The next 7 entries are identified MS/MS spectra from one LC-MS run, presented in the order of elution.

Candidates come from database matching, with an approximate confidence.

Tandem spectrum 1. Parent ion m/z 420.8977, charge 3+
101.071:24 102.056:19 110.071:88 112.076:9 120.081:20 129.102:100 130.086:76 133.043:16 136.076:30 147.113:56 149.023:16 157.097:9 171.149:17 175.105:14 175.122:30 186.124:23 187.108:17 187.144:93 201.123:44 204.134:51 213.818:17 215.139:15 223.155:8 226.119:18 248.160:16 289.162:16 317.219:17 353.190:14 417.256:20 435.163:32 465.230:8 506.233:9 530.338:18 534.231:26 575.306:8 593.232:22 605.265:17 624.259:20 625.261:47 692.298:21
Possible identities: {"TTNKQLEEIGK": 0.90}
Share of listed intensity explained: 36%
Assignments: 101.071 [immonium Q], 102.056 [immonium E], 129.102 [y1-H2O], 130.086 [y1-NH3], 147.113 [y1], 175.105 [a2], 186.124 [y2-H2O], 187.108 [y2-NH3], 204.134 [y2], 317.219 [y3], 575.306 [y5]

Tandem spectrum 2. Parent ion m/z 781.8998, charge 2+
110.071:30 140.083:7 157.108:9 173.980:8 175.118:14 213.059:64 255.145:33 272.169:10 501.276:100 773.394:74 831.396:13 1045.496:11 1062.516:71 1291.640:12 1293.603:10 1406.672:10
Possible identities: {"RLAYVESQDGTAPR": 0.90}
Share of listed intensity explained: 77%
Assignments: 157.108 [y1-H2O], 175.118 [y1], 255.145 [y2-NH3], 272.169 [y2], 501.276 [y5], 773.394 [p-NH3 2+], 831.396 [y8], 1045.496 [b9-NH3], 1062.516 [b9], 1291.640 [b12], 1293.603 [y12], 1406.672 [y13]

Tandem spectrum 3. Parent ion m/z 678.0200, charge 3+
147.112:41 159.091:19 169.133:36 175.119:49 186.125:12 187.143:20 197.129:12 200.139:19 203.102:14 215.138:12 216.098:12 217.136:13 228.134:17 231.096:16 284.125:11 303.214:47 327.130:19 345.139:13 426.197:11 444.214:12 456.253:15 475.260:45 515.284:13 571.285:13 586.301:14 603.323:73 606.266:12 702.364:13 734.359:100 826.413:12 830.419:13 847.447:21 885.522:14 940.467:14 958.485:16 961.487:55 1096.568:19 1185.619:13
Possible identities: {"ETNVKVESALNLMQGDRK": 0.99}
Share of listed intensity explained: 67%
Assignments: 147.112 [y1], 200.139 [internal LN-CO], 203.102 [a2], 216.098 [internal TN], 228.134 [internal LN], 231.096 [b2], 303.214 [y2], 327.130 [b3-H2O], 345.139 [b3], 426.197 [b4-H2O], 444.214 [b4], 475.260 [y4], 586.301 [y5-NH3], 603.323 [y5], 734.359 [y6], 830.419 [y7-NH3], 847.447 [y7], 940.467 [b9-H2O], 958.485 [b9], 961.487 [y8], 1185.619 [b11]

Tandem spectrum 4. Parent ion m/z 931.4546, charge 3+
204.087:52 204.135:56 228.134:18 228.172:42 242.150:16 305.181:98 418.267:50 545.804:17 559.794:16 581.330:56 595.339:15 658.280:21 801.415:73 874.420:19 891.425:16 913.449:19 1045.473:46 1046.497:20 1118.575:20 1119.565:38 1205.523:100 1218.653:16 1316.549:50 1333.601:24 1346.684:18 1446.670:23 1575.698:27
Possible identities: {"VKASGNKYGNVVELQC[Carbamidomethyl]DEGYYLTGK": 0.90}
Share of listed intensity explained: 74%
Assignments: 204.135 [y2], 228.172 [b2], 242.150 [internal LQ], 305.181 [y3], 418.267 [y4], 559.794 [b11 2+], 581.330 [y5], 658.280 [y11-H2O 2+], 801.415 [y7], 1045.473 [y9], 1118.575 [b11], 1205.523 [y10], 1316.549 [y11-NH3], 1346.684 [b13], 1446.670 [y12], 1575.698 [y13]

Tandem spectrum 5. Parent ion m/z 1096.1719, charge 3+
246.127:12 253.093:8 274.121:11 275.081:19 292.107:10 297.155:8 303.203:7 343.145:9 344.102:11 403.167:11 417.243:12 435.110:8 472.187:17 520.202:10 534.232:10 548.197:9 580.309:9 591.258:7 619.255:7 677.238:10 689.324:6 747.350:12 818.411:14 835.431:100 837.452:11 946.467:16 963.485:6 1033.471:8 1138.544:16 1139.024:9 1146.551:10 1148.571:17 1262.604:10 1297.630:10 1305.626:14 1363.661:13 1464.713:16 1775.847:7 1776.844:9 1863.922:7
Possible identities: {"GGC[Carbamidomethyl]C[Carbamidomethyl]LEPVC[Carbamidomethyl]DFKGTQLTTNGQQPGTYNGVK": 0.90}
Share of listed intensity explained: 71%
Assignments: 246.127 [internal C[Carbamidomethyl]L-CO], 274.121 [internal C[Carbamidomethyl]L], 275.081 [b3], 303.203 [y3], 403.167 [internal C[Carbamidomethyl]LE], 417.243 [y4], 435.110 [b4], 472.187 [internal PVC[Carbamidomethyl]D], 520.202 [a5], 548.197 [b5], 580.309 [y5], 619.255 [internal PVC[Carbamidomethyl]DF], 677.238 [b6], 747.350 [internal PVC[Carbamidomethyl]DFK], 818.411 [y8-NH3], 835.431 [y8], 946.467 [y9-NH3], 963.485 [y9], 1148.571 [y11], 1262.604 [y12], 1305.626 [y24 2+], 1363.661 [y13], 1464.713 [y14], 1863.922 [y18]

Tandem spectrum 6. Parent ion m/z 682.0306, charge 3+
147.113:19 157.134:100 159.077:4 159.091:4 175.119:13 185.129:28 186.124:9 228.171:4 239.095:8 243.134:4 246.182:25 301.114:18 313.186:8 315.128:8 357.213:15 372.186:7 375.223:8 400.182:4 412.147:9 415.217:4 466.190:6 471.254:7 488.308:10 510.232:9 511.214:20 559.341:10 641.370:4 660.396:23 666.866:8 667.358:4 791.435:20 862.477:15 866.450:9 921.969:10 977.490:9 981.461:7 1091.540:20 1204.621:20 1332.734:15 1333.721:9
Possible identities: {"AIQGENVKLNDAMTALEVK": 0.99}
Share of listed intensity explained: 79%
Assignments: 147.113 [y1], 157.134 [a2], 185.129 [b2], 228.171 [y2-H2O], 243.134 [internal LE], 246.182 [y2], 301.114 [internal GEN], 313.186 [b3], 315.128 [internal QGE], 357.213 [y3-H2O], 375.223 [y3], 400.182 [internal GENV], 415.217 [internal TALE], 471.254 [internal ENVK], 488.308 [y4], 559.341 [y5], 660.396 [y6], 666.866 [y12 2+], 791.435 [y7], 862.477 [y8], 866.450 [y16 2+], 921.969 [y17-NH3 2+], 977.490 [y9], 1091.540 [y10], 1204.621 [y11], 1332.734 [y12]

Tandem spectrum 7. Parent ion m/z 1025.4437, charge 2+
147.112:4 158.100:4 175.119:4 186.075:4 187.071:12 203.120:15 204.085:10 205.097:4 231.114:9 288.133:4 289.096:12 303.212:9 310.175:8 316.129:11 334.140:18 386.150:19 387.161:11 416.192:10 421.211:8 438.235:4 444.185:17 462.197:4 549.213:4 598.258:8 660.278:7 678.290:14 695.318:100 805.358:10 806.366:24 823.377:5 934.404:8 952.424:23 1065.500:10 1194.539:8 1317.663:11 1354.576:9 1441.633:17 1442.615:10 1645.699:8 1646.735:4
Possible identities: {"EGFAGFSC[Carbamidomethyl]EIEQPC[Carbamidomethyl]QYK": 0.90}
Share of listed intensity explained: 68%
Assignments: 147.112 [y1], 187.071 [b2], 205.097 [internal GF], 289.096 [internal C[Carbamidomethyl]Q], 310.175 [y2], 316.129 [b3-H2O], 334.140 [b3], 386.150 [internal QPC[Carbamidomethyl]], 387.161 [b4-H2O], 421.211 [y3-NH3], 438.235 [y3], 444.185 [b5-H2O], 462.197 [b5], 549.213 [internal PC[Carbamidomethyl]QY], 598.258 [y4], 678.290 [b7-H2O], 695.318 [y5], 823.377 [y6], 934.404 [y7-H2O], 952.424 [y7], 1065.500 [y8], 1194.539 [y9], 1354.576 [y10], 1645.699 [y13]

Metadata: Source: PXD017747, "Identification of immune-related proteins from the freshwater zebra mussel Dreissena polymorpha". The sample under study is from Dreissena polymorpha. Digested with trypsin. The instrument in this experiment was Q Exactive HF.